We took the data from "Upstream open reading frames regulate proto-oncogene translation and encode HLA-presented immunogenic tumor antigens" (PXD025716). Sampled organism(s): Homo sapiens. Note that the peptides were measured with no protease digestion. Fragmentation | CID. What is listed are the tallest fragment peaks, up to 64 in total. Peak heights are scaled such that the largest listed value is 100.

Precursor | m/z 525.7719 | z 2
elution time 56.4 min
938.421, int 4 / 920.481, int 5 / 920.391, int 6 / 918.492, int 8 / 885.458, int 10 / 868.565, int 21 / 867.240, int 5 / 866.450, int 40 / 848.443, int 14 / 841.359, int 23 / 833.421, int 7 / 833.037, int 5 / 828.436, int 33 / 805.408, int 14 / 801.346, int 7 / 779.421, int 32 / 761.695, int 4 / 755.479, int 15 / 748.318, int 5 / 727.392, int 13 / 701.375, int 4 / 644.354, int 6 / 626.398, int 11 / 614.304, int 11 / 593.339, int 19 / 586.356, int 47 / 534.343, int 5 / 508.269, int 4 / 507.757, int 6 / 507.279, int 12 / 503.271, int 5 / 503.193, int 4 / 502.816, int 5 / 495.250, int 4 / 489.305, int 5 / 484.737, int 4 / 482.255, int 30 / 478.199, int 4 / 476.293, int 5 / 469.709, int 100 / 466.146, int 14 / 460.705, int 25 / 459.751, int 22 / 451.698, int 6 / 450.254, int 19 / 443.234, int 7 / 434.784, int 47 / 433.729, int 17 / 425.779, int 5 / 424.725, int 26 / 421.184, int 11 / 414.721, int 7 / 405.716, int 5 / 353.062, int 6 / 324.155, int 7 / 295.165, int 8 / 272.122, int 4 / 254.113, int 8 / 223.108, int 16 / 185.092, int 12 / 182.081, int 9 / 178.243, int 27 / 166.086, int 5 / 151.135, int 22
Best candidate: SPSWRLTGF
Confidence: 99%
Runners-up: none close
Chemical formula: C49H71N13O13 | Monoisotopic mass: 1049.5294 Da | Precursor error: -0.2 ppm | Precursor neutral mass: 1049.529 Da | Order taken from the database: none
Interpreted peaks:
938.421, int 4 unknown / 920.481, int 5 unknown / 920.391, int 6 unknown / 918.492, int 8 unknown / 885.458, int 10 b8+ / 868.565, int 21 unknown / 867.240, int 5 unknown / 866.450, int 40 y7+ / 848.443, int 14 y7-H2O+ / 841.359, int 23 unknown / 833.421, int 7 unknown / 833.037, int 5 unknown / 828.436, int 33 b7+ / 805.408, int 14 unknown / 801.346, int 7 unknown / 779.421, int 32 y6+ / 761.695, int 4 unknown / 755.479, int 15 unknown / 748.318, int 5 unknown / 727.392, int 13 b6+ / 701.375, int 4 unknown / 644.354, int 6 unknown / 626.398, int 11 unknown / 614.304, int 11 b5+ / 593.339, int 19 y5+ / 586.356, int 47 unknown / 534.343, int 5 unknown / 508.269, int 4 unknown / 507.757, int 6 unknown / 507.279, int 12 unknown / 503.271, int 5 unknown / 503.193, int 4 unknown / 502.816, int 5 unknown / 495.250, int 4 unknown / 489.305, int 5 unknown / 484.737, int 4 unknown / 482.255, int 30 y8++ / 478.199, int 4 unknown / 476.293, int 5 unknown / 469.709, int 100 unknown / 466.146, int 14 unknown / 460.705, int 25 unknown / 459.751, int 22 unknown / 451.698, int 6 unknown / 450.254, int 19 unknown / 443.234, int 7 b8++ / 434.784, int 47 unknown / 433.729, int 17 y7++ / 425.779, int 5 unknown / 424.725, int 26 y7-H2O++ / 421.184, int 11 unknown / 414.721, int 7 b7++ / 405.716, int 5 b7-H2O++ / 353.062, int 6 unknown / 324.155, int 7 y3+ / 295.165, int 8 unknown / 272.122, int 4 b3+ / 254.113, int 8 b3-H2O+ / 223.108, int 16 y2+ / 185.092, int 12 b2+ / 182.081, int 9 unknown / 178.243, int 27 unknown / 166.086, int 5 y1+ / 151.135, int 22 unknown